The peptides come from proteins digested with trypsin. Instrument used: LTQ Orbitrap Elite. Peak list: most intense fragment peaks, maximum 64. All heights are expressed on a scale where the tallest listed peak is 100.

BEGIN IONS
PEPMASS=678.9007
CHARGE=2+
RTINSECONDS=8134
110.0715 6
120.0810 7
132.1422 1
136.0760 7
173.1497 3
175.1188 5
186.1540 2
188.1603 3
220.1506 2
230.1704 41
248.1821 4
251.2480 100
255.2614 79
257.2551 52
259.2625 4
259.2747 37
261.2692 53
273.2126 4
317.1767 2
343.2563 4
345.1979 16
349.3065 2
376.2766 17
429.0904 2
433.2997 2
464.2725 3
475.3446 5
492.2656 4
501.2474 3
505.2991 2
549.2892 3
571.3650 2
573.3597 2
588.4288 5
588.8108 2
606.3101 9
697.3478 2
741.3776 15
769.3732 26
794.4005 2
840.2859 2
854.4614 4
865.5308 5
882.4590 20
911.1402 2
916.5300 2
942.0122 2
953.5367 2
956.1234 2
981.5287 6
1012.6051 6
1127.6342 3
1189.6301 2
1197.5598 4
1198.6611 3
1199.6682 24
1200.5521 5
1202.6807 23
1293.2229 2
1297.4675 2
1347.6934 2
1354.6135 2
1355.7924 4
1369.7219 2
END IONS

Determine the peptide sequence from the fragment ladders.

Since the precursor at m/z 678.9007 has charge 2+, its neutral mass is 1355.787 Da.

y ions: C-terminus first, starting mass water plus a proton (19.018):
y1 376.2766: +357.2588 = K(+229.16)
y2 475.3446: +99.0680 = V
y3 588.4288: +113.0842 = L/I
y? 865.5308: +277.1020 = a gap that could be N + Y
y? 1012.6051: +147.0743 = F
What remains between the final y ion and the whole peptide (MH+)? 344.19 = D with the terminal +229.16

Series: b; read from: N-terminus; start: a proton (1.007):
b1 345.1979: +344.1906 = D with the terminal +229.16
b2 492.2656: +147.0677 = F
b3 549.2892: +57.0236 = G
b4 606.3101: +57.0209 = G
b5 769.3732: +163.0631 = Y
b6 882.4590: +113.0858 = L/I
b7 981.5287: +99.0697 = V
Difference between MH+ less water and the last b ion: 357.25 = K(+229.16)

The matched peptide is [TMT6plex]-DFGGYLVK[TMT6plex], calculated mass 1355.785 Da. The ladders do not distinguish L from I.

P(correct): 0.99
Annotation: 120.0810 = imm(F), 136.0760 = imm(Y), 230.1704 = intact tag, 345.1979 = b1, 376.2766 = y1, 464.2725 = a2, 475.3446 = y2, 492.2656 = b2, 549.2892 = b3, 588.4288 = y3, 606.3101 = b4, 741.3776 = a5, 769.3732 = b5, 854.4614 = a6, 865.5308 = y6, 882.4590 = b6, 953.5367 = a7, 981.5287 = b7, 1012.6051 = y7